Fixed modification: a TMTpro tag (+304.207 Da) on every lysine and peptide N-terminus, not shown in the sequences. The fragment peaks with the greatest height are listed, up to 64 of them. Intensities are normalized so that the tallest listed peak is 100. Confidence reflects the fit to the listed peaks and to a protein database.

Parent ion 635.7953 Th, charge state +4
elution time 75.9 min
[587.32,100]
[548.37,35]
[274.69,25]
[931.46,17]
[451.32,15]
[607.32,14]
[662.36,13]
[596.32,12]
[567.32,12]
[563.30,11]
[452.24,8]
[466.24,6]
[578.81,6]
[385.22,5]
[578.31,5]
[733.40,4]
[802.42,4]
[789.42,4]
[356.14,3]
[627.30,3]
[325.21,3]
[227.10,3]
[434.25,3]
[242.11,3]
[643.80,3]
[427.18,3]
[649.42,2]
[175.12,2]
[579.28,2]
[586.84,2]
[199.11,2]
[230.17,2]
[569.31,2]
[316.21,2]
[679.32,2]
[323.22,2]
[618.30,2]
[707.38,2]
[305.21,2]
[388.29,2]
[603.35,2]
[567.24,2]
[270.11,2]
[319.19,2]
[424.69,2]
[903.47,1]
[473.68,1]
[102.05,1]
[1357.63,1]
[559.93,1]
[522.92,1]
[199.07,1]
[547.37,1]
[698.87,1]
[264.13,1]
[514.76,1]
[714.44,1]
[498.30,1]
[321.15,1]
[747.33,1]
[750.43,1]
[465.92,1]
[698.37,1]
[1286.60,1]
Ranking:
#1 EEVAS[Phospho]EPEEAAS[Phospho]PTTPK - 0.90
#2 EEVAS[Phospho]EPEEAASPT[Phospho]TPK - 0.05
The doubt is over which residue is modified.
Modified residues: phosphorylation on S5 and phosphorylation on S12; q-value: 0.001; Neutral mass: 2539.152 Da; Residues the ladder does not order: S5-T14
Ion assignments (top candidate): y2 548.37, y2^2 274.69, b6-98 931.46, y1 451.32, b3 662.36, b2 563.30, b4 733.40, b5-98 802.42, internal EPE 356.14, y3^2 325.21, b1 434.25, internal PEEA 427.18, y3 649.42, y3-18^2 316.21, y11-98^2 707.38, whole tag 305.21, imm E 102.05, b10-98 1357.63, b9-98 1286.60

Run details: Recorded for this sample: fraction: 5. The digesting enzyme was trypsin. The fragmentation method was HCD.